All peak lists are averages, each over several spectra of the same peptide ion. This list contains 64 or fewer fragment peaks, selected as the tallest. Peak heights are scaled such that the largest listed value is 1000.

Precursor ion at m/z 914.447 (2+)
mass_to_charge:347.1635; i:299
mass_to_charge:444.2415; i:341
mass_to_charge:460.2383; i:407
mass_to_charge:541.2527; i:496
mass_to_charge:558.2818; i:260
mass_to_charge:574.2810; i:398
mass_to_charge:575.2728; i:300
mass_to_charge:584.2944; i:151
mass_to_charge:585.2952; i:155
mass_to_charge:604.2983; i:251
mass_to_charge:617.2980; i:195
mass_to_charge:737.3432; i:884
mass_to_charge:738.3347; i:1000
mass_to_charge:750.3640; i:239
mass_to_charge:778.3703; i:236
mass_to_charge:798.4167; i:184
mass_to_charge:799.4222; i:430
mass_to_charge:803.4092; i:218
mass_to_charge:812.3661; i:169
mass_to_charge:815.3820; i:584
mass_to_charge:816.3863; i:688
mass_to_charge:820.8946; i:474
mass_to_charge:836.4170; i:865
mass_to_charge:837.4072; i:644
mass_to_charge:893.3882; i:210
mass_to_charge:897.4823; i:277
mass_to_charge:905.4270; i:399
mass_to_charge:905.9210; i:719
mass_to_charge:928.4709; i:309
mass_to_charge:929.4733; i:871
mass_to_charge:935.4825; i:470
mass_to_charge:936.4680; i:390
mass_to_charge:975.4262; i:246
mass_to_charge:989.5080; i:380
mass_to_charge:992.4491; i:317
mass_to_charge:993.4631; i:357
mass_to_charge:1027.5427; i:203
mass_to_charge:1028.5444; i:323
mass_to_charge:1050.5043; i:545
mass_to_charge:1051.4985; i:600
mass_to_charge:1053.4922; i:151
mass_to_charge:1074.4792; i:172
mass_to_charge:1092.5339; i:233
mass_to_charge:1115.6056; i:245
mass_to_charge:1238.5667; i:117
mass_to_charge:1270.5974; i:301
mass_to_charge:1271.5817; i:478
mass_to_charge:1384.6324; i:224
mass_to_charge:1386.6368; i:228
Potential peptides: {"TSLAANGYDVVYDINGR": "fairly high"}
Modifications: none
Formula: C79H122N22O28
Bond coverage: 7 of 16
Peak identities: 574.2810 y5; 737.3432 y6; 836.4170 y7; 935.4825 y8; 1050.5043 y9; 1270.5974 y11; 1384.6324 y12; 444.2415 b5; 558.2818 b6; 778.3703 b8; 893.3882 b9; 992.4491 b10; 541.2527 b6-NH3; 975.4262 b10-NH3; 1074.4792 b11-NH3; 750.3640 a8; 905.4270 precursor-H2O^2+; 905.9210 precursor-NH3^2+; 837.4072 y7 isotope; 993.4631 b10 isotope; 1051.4985 y9 isotope

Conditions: The sample under study is from Zea mays. Fragmentation method: CID.